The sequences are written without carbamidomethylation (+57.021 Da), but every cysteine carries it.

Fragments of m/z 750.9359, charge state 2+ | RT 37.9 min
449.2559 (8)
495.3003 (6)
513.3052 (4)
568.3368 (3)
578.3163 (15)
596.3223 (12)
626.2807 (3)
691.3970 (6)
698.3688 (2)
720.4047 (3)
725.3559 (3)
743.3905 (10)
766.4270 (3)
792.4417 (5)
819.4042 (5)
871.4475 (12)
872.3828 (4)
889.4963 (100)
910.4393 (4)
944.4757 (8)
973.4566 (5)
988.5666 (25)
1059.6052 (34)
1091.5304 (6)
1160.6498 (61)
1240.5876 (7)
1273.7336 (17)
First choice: LNITAVPTLHFFK
Confidence: 99%
Not ruled out: none close
Formula: C73H113N17O17
Mass error: +4.8 ppm
Intensity explained: 80%
Stretches of unproven order: L1-N2, H10-K13
Assignments:
449.2559 (8) "int. PTLH"
495.3003 (6) "?"
513.3052 (4) "b5"
568.3368 (3) "?"
578.3163 (15) "y4"
596.3223 (12) "int. PTLHF"
626.2807 (3) "?"
691.3970 (6) "y5"
698.3688 (2) "?"
720.4047 (3) "?"
725.3559 (3) "?"
743.3905 (10) "int. PTLHFF"
766.4270 (3) "?"
792.4417 (5) "y6"
819.4042 (5) "?"
871.4475 (12) "?"
872.3828 (4) "?"
889.4963 (100) "y7"
910.4393 (4) "?"
944.4757 (8) "?"
973.4566 (5) "?"
988.5666 (25) "y8"
1059.6052 (34) "y9"
1091.5304 (6) "?"
1160.6498 (61) "y10"
1240.5876 (7) "?"
1273.7336 (17) "y11"

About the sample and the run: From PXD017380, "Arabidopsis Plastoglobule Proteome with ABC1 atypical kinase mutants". The sample comes from Arabidopsis thaliana. The sample: strain: Col-0; time: 2.5 weeks growth; medium: soil, 16 hour photoperiod. Digested with trypsin. Data were collected on Q Exactive.